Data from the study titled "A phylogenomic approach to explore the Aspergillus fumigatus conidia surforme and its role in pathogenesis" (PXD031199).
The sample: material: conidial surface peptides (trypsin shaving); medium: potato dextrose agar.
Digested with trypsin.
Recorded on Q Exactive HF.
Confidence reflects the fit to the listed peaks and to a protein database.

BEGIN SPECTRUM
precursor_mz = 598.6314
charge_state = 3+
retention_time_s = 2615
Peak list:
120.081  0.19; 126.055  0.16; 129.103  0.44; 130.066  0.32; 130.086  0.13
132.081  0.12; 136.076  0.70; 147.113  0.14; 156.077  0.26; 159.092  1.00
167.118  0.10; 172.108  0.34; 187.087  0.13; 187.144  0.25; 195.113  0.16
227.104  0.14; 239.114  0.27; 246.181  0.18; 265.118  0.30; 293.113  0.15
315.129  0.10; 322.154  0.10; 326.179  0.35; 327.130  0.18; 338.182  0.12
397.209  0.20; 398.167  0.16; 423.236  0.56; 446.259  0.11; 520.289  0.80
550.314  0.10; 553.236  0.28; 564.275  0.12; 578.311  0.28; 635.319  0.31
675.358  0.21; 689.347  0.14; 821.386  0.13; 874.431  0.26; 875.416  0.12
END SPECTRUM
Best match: THPEVAWVGQNEAEVK
Posterior probability: 99%
Observed mass: 1792.872 Da | Termini: one end was not made by the enzyme
Assigned peaks: y1+ 147.113 | y2+ 246.181 | y4+ 446.259 | y6+ 689.347 | y8+ 874.431 | b2+ 239.114 | b5+ 564.275 | b6+ 635.319 | b7+ 821.386 | y1-H2O+ 129.103 | y1-NH3+ 130.086 | internal NEA 315.129 | internal PEVA 397.209 | imm(W) 159.092